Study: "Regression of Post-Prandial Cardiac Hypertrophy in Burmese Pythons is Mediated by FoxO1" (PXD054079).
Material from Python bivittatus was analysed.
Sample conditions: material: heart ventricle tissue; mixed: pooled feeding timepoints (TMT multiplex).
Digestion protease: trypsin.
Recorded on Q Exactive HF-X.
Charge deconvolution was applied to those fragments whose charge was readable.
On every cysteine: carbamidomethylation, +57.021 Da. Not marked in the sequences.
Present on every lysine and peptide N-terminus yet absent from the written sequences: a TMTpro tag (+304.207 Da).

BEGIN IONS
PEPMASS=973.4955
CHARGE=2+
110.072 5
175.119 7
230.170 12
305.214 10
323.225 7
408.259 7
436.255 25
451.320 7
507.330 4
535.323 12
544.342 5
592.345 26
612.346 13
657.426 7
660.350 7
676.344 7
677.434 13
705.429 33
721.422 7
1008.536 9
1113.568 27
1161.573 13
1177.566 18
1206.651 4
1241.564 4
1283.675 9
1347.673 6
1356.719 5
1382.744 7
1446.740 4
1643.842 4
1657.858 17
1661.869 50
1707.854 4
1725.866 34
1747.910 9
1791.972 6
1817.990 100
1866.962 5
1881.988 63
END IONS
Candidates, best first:
* MVGIPAAFDM(ox)M(ox)LTGR | 90%
Mods: oxidation on M10 and oxidation on M11
Elemental formula: C78[13C]7H141N19[15N]2O24S3
Explained intensity: 29%
Species: Python bivittatus
Observed mass: 1944.976 Da
Order taken from the database: P5-D9, M10-G14
Marked peaks:
* 705.429 = b4
* 592.345 = b3
* 436.255 = b1
* 1177.566 = y11-CH4SO
* 677.434 = a4
* 535.323 = b2
* 305.214 = whole tag
* 676.344 = y6-CH4SO
* 175.119 = y1
* 408.259 = a1
* 1347.673 = y13-CH4SO
* 1446.740 = y14-CH4SO
* 1206.651 = b9
* 1241.564 = y11
* 507.330 = a2